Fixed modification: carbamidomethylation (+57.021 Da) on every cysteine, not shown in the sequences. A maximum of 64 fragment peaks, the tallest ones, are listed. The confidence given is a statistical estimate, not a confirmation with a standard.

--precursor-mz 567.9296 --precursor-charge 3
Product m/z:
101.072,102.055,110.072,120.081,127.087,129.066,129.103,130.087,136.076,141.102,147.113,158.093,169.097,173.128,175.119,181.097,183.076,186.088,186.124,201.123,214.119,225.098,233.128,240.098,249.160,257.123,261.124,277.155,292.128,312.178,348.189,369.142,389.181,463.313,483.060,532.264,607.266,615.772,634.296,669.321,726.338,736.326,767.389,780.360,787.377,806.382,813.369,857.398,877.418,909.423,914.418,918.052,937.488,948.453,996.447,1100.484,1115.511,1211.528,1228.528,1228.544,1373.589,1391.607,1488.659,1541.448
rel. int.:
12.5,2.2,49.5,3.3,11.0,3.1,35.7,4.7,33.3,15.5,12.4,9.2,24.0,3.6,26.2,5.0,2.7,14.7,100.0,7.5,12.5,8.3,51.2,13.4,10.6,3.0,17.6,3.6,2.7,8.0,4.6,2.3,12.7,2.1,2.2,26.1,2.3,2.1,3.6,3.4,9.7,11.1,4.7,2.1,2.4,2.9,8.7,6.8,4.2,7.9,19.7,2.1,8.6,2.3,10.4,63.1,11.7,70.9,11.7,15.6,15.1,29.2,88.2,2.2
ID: NVPYQGETSGHGYHR [99%]
PTMs: none
Calculated mass: 1700.7655 Da
Error: +0.8 ppm
Intensity explained: 73%
Backbone bonds with an ion: 11 of 14
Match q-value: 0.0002
From protein: Probable eukaryotic initiation factor 4A (Tb10.61.2130, Q388E8)
Measured neutral mass: 1700.767 Da
Order not fixed by the main ion series: N1-V2, G6-E7, G12-Y13
Ion assignments:
m/z 175.12: y1
m/z 312.18: y2
m/z 532.26: y4
m/z 669.32: y5
m/z 726.34: y6
m/z 813.37: y7
m/z 914.42: y8
m/z 1100.48: y10
m/z 1228.54: y11
m/z 1391.61: y12
m/z 1488.66: y13
m/z 214.12: b2
m/z 158.09: y1-NH3
m/z 1211.53: y11-NH3
m/z 736.33: y13-NH3++
m/z 1373.59: b13-NH3
m/z 186.12: a2
m/z 186.09: internal QG
m/z 233.13: internal PY-CO
m/z 261.12: internal PY
m/z 292.13: internal YQ
m/z 389.18: internal PYQ
m/z 101.07: imm(Q)
m/z 102.06: imm(E)
m/z 110.07: imm(H)
m/z 136.08: imm(Y)

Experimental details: organism=Trypanosoma brucei. Conditions of this sample: material: cells; time: bloodstream form. The proteins underwent trypsin digestion. The measurements were made on Q Exactive. Fragment peaks have been charge-reduced to 1+ wherever their charge could be determined.